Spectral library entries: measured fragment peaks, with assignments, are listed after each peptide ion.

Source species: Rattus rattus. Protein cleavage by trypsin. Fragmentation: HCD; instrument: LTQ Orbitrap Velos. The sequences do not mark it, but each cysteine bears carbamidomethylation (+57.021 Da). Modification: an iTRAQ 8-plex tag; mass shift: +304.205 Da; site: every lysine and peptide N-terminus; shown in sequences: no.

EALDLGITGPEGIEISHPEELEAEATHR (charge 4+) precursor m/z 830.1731
	100.390[53]
	110.071[133] Imm-H
	127.086[61] int(GP-28)
	136.076[125]
	143.118[81] int(LG-28)
	155.082[84] int(GP)
	171.113[49] int(LG)
	175.119[198] y1
	199.108[125] int(PE-28)
	201.184[98]
	215.138[65] int(IT)
	219.194[70]
	221.194[44]
	225.098[55] int(SH)
	227.102[148] int(PE)
	229.118[56] int(LD)
	254.150[57] int(GIT-18)
	272.161[71] int(GIT)
	284.124[177] int(GPE)
	300.154[63] int(ALD)
	305.211[47] cleaved tag
	369.212[77] int(ITGP)
	394.153[56]
	418.293[85]
	423.748[55]
	424.185[43]
	426.235[56]
	434.251[282] b1
	445.120[194]
	451.314[56]
	452.256[53]
	484.262[127] y4
	505.287[278] b2
	526.250[79] int(PEGIE)
	559.326[52]
	559.821[58]
	604.356[70]
	613.306[52] y5
	618.371[168] b3
	641.304[66] y11^2
	684.340[127] y6
	700.831[50] y12-18^2
	709.835[44] y12^2
	733.399[899] b4
	813.382[83] y7
	846.485[205] b5
	863.418[43]
	874.415[80] y15^2
	902.521[49]
	903.504[999] b6
	926.467[101] y8
	933.535[46]
	959.464[122] y17^2
	988.592[46] a7
	1015.475[46] y18-17^2
	1016.591[114] b7
	1024.490[47]
	1055.509[67] y9
	1072.512[90] y19^2
	1101.036[66] y20^2
	1151.553[45] y21^2
	1264.589[47] y11-17
	1281.605[500] y11
	1419.663[46]
Conf.: near certain, 99%

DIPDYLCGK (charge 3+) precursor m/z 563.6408
	127.050[12]
	129.102[16]
	130.086[13]
	131.118[26]
	133.043[133] Imm-C(cam)
	136.076[490] Imm-Y
	139.087[18]
	141.094[34]
	143.101[31]
	145.107[38]
	147.109[37]
	149.116[21]
	153.108[12]
	159.104[13]
	161.110[13]
	163.111[11]
	185.092[24] int(PD-28)
	187.126[12]
	188.110[11]
	201.184[142]
	203.183[93]
	205.190[51]
	213.087[161] int(PD)
	215.121[16]
	219.194[92]
	221.194[57]
	223.201[29]
	227.121[17]
	233.132[13]
	244.147[13]
	249.160[18]
	288.146[18]
	290.153[33]
	305.209[35] cleaved tag
	307.179[11]
	321.105[11]
	322.237[23]
	325.682[18]
	330.145[39]
	334.687[19] y3^2
	348.155[18]
	376.150[37] int(PDY)
	419.234[34]
	420.236[999] b1
	445.120[10]
	450.183[23]
	451.314[89] y1
	505.325[100] a2
	508.336[206] y2
	532.319[17]
	533.320[391] b2
	630.372[19] b3
	668.366[129] y3
	673.414[17]
	727.386[11] b4-18
	744.396[16]
	745.399[444] b4
	781.451[15] y4
	880.469[49] a5
	908.462[68] b5
	1021.552[12] b6
Conf.: near certain, 99%